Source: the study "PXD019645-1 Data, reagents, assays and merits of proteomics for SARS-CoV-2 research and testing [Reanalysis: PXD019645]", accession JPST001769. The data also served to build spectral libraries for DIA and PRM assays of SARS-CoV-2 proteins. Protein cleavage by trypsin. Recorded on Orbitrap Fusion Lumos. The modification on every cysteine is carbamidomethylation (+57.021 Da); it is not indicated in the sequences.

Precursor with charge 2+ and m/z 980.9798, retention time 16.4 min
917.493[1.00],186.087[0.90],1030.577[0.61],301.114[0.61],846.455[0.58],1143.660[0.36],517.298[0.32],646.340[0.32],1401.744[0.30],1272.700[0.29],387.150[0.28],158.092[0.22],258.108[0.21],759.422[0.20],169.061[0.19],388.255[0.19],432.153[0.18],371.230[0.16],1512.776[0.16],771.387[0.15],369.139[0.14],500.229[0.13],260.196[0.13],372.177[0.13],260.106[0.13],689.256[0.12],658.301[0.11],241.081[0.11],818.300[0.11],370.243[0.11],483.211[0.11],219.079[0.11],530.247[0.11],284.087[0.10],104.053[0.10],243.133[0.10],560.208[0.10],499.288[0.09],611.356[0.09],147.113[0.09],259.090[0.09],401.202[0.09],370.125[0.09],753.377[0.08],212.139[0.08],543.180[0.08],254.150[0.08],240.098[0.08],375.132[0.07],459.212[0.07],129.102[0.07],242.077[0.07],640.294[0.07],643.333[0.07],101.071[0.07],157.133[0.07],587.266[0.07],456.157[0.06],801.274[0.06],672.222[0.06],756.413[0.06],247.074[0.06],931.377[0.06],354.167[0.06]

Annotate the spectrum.
| m/z | ion |
|---|---|
| 147.11 | y1 |
| 260.20 | y2 |
| 388.26 | y3 |
| 517.30 | y4 |
| 646.34 | y5 |
| 759.42 | y6 |
| 846.46 | y7 |
| 917.49 | y8 |
| 1030.58 | y9 |
| 1143.66 | y10 |
| 1272.70 | y11 |
| 1401.74 | y12 |
| 186.09 | b2 |
| 301.11 | b3 |
| 432.15 | b4 |
| 560.21 | b5 |
| 689.26 | b6 |
| 818.30 | b7 |
| 931.38 | b8 |
| 129.10 | y1-H2O |
| 370.24 | y3-H2O |
| 371.23 | y3-NH3 |
| 499.29 | y4-H2O |
| 1512.78 | y13-NH3 |
| 169.06 | b2-NH3 |
| 284.09 | b3-NH3 |
| 672.22 | b6-NH3 |
| 801.27 | b7-NH3 |
| 158.09 | a2 |
| 219.08 | DM-CO internal |
| 240.10 | QE-H2O internal |
| 241.08 | EE-H2O internal |
| 243.13 | EL internal |
| 247.07 | DM internal |
| 258.11 | QE internal |
| 259.09 | EE internal |
| 260.11 | MQ internal |
| 354.17 | EEL-H2O internal |
| 369.14 | QEE-H2O internal |
| 372.18 | EEL internal |
| 375.13 | DMQ internal |
| 387.15 | QEE internal |
| 401.20 | ASLE internal |
| 101.07 | Q immonium |
| 104.05 | M immonium |

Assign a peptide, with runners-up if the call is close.
NADMQEELIASLEEQLK
Certainty: near certain, 99%